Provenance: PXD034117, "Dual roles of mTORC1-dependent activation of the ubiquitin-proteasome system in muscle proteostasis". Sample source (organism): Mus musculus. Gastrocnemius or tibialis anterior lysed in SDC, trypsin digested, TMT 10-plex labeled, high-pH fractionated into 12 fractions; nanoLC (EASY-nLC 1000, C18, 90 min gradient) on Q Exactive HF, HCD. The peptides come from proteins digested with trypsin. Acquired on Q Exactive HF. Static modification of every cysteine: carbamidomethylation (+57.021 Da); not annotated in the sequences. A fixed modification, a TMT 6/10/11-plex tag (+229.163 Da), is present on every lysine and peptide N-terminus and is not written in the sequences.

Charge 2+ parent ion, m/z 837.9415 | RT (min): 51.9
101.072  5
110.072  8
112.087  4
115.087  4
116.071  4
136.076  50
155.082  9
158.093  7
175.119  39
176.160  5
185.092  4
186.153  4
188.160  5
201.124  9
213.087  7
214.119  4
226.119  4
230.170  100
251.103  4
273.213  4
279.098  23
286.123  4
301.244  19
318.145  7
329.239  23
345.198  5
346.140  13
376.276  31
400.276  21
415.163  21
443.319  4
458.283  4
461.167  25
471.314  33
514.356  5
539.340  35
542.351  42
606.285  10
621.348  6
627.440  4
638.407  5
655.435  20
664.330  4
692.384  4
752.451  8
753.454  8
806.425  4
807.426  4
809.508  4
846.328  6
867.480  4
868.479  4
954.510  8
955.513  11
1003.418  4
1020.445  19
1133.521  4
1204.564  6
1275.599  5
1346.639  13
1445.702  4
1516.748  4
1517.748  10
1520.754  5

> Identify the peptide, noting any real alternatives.
VAAALPGMESTQDR
Certainty: confident, 99%
Not ruled out: none

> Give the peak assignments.
101.072 → Q immonium
112.087 → R-NH3 immonium
158.093 → y1-NH3
175.119 → y1
214.119 → internal AAA
230.170 → cleaved tag
286.123 → internal PGM
301.244 → a1
329.239 → b1
400.276 → b2
415.163 → internal PGME
443.319 → a3
471.314 → b3
514.356 → a4
542.351 → b4
606.285 → y5
627.440 → a5
655.435 → b5
809.508 → b7
1003.418 → y9-NH3
1020.445 → y9
1133.521 → y10
1204.564 → y11
1275.599 → y12
1346.639 → y13

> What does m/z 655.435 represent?
m/z 655.435 represents b5, namely the first 5 residues (VAAAL), charge 1+.

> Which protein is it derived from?
Ras-related protein Rab-6A (Rab6a, P35279), residues 170 to 183.